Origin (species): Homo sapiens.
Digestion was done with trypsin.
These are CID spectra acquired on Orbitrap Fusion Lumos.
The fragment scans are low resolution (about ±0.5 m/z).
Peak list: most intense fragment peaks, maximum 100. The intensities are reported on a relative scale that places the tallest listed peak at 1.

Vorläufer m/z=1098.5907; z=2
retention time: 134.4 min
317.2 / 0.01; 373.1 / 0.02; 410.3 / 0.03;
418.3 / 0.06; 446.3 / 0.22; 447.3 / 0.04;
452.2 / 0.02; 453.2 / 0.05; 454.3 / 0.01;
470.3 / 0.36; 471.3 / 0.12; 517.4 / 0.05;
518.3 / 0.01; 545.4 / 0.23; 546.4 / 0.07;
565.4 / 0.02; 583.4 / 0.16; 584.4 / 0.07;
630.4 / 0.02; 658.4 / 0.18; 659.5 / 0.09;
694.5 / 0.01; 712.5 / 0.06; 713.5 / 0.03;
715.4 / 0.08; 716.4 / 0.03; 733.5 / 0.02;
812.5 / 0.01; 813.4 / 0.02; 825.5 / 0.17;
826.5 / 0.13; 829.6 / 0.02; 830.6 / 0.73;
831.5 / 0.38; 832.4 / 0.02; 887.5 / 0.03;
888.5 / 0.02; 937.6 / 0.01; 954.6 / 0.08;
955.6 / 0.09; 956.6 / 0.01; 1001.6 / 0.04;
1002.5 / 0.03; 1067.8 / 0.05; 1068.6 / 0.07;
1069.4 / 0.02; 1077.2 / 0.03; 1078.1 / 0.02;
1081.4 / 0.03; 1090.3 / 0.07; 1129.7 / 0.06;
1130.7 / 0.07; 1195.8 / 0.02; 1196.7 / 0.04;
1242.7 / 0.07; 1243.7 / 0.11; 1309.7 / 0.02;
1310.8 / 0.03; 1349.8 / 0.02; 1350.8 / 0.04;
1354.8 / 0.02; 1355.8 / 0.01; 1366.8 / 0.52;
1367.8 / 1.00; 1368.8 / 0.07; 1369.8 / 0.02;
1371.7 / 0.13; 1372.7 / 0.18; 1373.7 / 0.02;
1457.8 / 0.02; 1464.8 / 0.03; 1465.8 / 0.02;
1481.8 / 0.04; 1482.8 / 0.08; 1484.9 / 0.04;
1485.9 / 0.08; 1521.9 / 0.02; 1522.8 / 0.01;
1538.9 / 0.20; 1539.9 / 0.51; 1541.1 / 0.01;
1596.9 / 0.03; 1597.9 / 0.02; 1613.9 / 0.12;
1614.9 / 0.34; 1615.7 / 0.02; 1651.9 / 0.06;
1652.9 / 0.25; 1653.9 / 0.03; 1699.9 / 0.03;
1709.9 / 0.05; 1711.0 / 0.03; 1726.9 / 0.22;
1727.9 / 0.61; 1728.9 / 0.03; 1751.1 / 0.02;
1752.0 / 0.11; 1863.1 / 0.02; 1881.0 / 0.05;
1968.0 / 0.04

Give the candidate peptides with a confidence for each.
(+229.16)-SEVIGDGNQIEIEIPPTR (secure)

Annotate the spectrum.
- b(1)+, 317.2
- a(2)+, 418.3
- b(2)+, 446.3
- b(2)+ isotope, 447.3
- y(4)-NH3+, 453.2
- y(4)-NH3+ isotope, 454.3
- y(4)+, 470.3
- y(4)+ isotope, 471.3
- a(3)+, 517.4
- b(3)+, 545.4
- b(3)+ isotope, 546.4
- y(5)-H2O+, 565.4
- y(5)+, 583.4
- y(5)+ isotope, 584.4
- a(4)+, 630.4
- b(4)+, 658.4
- b(4)+ isotope, 659.5
- y(6)+, 712.5
- y(6)+ isotope, 713.5
- b(5)+, 715.4
- b(5)+ isotope, 716.4
- b(6)-H2O+, 812.5
- y(7)+, 825.5
- b(6)+, 830.6
- b(6)+ isotope, 831.5
- b(7)+, 887.5
- b(7)+ isotope, 888.5
- y(8)+, 954.6
- b(8)+, 1001.6
- y(9)+, 1067.8
- b(9)+, 1129.7
- y(10)+, 1195.8
- b(10)+, 1242.7
- y(11)+, 1309.7
- y(12)-NH3+, 1349.8
- y(12)+, 1366.8
- b(11)+, 1371.7
- y(13)-NH3+, 1464.8
- y(13)-NH3+ isotope, 1465.8
- y(13)+, 1481.8
- b(12)+, 1484.9
- y(14)+, 1538.9
- b(13)-NH3+, 1596.9
- b(13)-NH3+ isotope, 1597.9
- b(13)+, 1613.9
- y(15)+, 1651.9
- b(14)-NH3+, 1709.9
- b(14)-NH3+ isotope, 1711.0
- b(14)+, 1726.9
- y(16)+, 1751.1

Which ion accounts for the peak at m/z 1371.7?
That's b(11)+ at m/z 1371.7, in other words the first 11 residues (SEVIGDGNQIE), charge 1+.